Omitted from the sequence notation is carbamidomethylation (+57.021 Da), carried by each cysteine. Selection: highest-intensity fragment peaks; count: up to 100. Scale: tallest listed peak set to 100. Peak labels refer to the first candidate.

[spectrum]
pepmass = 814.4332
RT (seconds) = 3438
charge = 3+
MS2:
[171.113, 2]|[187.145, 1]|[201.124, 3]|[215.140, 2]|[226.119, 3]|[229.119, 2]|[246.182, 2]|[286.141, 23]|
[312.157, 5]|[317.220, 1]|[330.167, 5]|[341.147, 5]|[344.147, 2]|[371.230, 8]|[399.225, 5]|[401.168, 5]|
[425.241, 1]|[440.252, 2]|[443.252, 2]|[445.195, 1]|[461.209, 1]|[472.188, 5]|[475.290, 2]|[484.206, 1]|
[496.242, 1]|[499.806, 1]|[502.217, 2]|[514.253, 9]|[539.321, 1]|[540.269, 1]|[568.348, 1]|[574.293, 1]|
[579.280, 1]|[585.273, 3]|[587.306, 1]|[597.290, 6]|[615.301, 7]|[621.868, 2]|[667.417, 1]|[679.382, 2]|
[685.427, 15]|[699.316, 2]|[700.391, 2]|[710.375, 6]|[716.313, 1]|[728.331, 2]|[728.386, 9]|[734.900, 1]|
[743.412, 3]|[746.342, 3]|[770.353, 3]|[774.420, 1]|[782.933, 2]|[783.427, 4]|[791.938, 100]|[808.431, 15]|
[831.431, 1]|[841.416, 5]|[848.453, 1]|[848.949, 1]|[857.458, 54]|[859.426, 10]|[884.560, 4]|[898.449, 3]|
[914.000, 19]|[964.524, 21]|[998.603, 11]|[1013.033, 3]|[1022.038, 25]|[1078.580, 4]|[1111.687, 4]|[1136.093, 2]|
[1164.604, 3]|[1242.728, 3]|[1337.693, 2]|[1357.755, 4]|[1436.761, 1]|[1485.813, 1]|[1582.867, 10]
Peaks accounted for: 171.113 = b2 | 187.145 = internal TL-CO | 201.124 = internal IS | 215.140 = internal TL | 226.119 = internal PQ | 229.119 = internal DL | 246.182 = y2 | 286.141 = b3 | 312.157 = internal LDT-H2O | 317.220 = y3 | 330.167 = internal LDT | 341.147 = internal PQD | 344.147 = internal DLD | 371.230 = y4-NH3 | 399.225 = b4 | 401.168 = internal GDLD | 440.252 = internal PISAA | 443.252 = internal LDTL | 445.195 = internal DLDT | 461.209 = internal DTLM | 472.188 = internal MPQD | 475.290 = y5 | 496.242 = b5-H2O | 499.806 = y10^2 | 514.253 = b5 | 539.321 = internal PISAAV | 585.273 = internal PQDMI | 587.306 = a6 | 597.290 = b6-H2O | 615.301 = b6 | 621.868 = y12^2 | 667.417 = y7-H2O | 679.382 = y13^2 | 685.427 = y7 | 699.316 = internal PQDMIN | 700.391 = a7 | 710.375 = b7-H2O | 728.386 = b7 | 734.900 = y14-NH3^2 | 743.412 = y14^2 | 782.933 = y15-H2O^2 | 783.427 = y15-NH3^2 | 791.938 = y15^2 | 808.431 = p-H2O^3 | 831.431 = a8 | 841.416 = b8-H2O | 848.453 = y16-H2O^2 | 848.949 = y16-NH3^2 | 857.458 = y16^2 | 859.426 = b8 | 884.560 = y9 | 914.000 = y17^2 | 964.524 = y18^2 | 998.603 = y10 | 1013.033 = y19-H2O^2 | 1022.038 = y19^2 | 1078.580 = y20^2 | 1111.687 = y11 | 1136.093 = y21^2 | 1164.604 = y22^2 | 1242.728 = y12 | 1357.755 = y13 | 1485.813 = y14 | 1582.867 = y15
Peptide matches:
* LGDLDTLMPQDMINAKPISAAVK: 0.99
Mods: none
Formula: C106H181N27O34S2
Calculated mass: 2440.2706 Da
Bonds covered: 18 of 22
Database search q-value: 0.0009
Source protein: DNA-directed RNA polymerase subunit beta (rpoB, P0A8V4)
Residues: 481-503
Measured neutral mass: 2440.278 Da
Peptide ends: one end was not made by the enzyme
Residues the ladder does not order: A15-K16, P17-I18, S19-A20, V22-K23

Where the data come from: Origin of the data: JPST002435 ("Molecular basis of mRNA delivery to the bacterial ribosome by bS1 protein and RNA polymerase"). The specimen is from Escherichia coli. Experimental condition: fraction: peptide SEC fraction 6. Protein digestion was performed with trypsin. Recorded with HCD fragmentation (instrument: Orbitrap Fusion Lumos).